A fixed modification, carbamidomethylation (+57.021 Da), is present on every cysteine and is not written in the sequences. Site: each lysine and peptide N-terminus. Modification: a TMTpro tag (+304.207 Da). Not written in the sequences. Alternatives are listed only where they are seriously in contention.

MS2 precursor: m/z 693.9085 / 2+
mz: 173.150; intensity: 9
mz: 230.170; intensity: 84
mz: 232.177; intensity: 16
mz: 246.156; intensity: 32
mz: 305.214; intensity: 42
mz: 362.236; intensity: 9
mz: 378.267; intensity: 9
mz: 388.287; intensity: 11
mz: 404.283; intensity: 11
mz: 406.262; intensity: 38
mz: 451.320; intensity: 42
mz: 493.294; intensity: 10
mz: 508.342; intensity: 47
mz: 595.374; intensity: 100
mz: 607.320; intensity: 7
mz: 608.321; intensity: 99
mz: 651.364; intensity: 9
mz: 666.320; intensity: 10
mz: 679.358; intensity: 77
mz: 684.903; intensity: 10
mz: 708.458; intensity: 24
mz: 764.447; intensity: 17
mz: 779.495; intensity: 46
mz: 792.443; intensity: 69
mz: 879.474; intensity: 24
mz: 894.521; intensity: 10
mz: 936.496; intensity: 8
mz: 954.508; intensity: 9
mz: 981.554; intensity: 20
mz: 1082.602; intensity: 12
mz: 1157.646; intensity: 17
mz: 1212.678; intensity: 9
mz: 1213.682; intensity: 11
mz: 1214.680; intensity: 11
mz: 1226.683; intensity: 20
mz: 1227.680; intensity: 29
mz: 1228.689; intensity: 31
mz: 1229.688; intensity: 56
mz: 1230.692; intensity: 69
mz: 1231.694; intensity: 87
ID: TSDAISGK (0.99)
Cleavages seen: 7 of 7 | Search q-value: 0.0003 | Measured neutral mass: 1385.802 Da | Residues whose order the peaks leave open: none
Annotated peaks: [(451.320, "y1"), (508.342, "y2"), (595.374, "y3"), (708.458, "y4"), (779.495, "y5"), (894.521, "y6"), (981.554, "y7"), (406.262, "b1"), (493.294, "b2"), (608.321, "b3"), (679.358, "b4"), (792.443, "b5"), (879.474, "b6"), (936.496, "b7"), (378.267, "a1"), (651.364, "a4"), (764.447, "a5"), (684.903, "parent-18^2"), (305.214, "cleaved tag")]

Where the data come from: The sample comes from Arabidopsis thaliana. Recorded for this sample: material: seedlings; medium: MS solid medium. The sample was digested using trypsin. Acquisition: HCD on Q Exactive HF.